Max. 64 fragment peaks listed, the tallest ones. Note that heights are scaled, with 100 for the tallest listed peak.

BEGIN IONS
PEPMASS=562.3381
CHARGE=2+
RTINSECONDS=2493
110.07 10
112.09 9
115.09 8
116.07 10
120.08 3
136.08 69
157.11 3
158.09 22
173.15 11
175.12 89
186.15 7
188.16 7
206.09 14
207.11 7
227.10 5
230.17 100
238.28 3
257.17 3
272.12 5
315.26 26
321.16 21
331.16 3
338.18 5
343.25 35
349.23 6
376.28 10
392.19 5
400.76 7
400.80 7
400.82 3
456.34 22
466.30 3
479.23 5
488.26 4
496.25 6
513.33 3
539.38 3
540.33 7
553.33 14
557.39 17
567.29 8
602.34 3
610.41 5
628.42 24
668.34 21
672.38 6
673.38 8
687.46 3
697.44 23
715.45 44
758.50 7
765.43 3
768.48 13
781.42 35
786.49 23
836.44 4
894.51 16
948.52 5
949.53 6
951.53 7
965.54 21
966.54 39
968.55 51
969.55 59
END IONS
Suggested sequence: (tmt)-LLTASAYR
Assignment confidence: confident, 99%
Modifications: a TMT 6/10/11-plex tag on the N-terminus
Precursor error: +1.5 ppm
Intensity explained: 64%
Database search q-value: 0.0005
Source protein: ARF GTPase-activating protein GIT2 (Git2, Q66H91)
Residues: 702-709
Residues the ladder does not order: none
Annotation:
| m/z | ion |
|---|---|
| 175.12 | y1 |
| 338.18 | y2 |
| 496.25 | y4 |
| 567.29 | y5 |
| 668.34 | y6 |
| 781.42 | y7 |
| 343.25 | b1 |
| 456.34 | b2 |
| 557.39 | b3 |
| 628.42 | b4 |
| 715.45 | b5 |
| 786.49 | b6 |
| 157.11 | y1-H2O |
| 158.09 | y1-NH3 |
| 321.16 | y2-NH3 |
| 392.19 | y3-NH3 |
| 479.23 | y4-NH3 |
| 539.38 | b3-H2O |
| 610.41 | b4-H2O |
| 697.44 | b5-H2O |
| 768.48 | b6-H2O |
| 315.26 | a1 |
| 687.46 | a5 |
| 758.50 | a6 |
| 553.33 | precursor-H2O++ |
| 331.16 | int(TASA) |
| 112.09 | Imm-R-NH3 |
| 136.08 | Imm-Y |
| 230.17 | intact tag |

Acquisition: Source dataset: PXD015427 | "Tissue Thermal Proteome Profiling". The sample was taken from Rattus norvegicus. Enzymatic digestion was performed using trypsin. The instrument in this experiment was Q Exactive; ions were fragmented by HCD.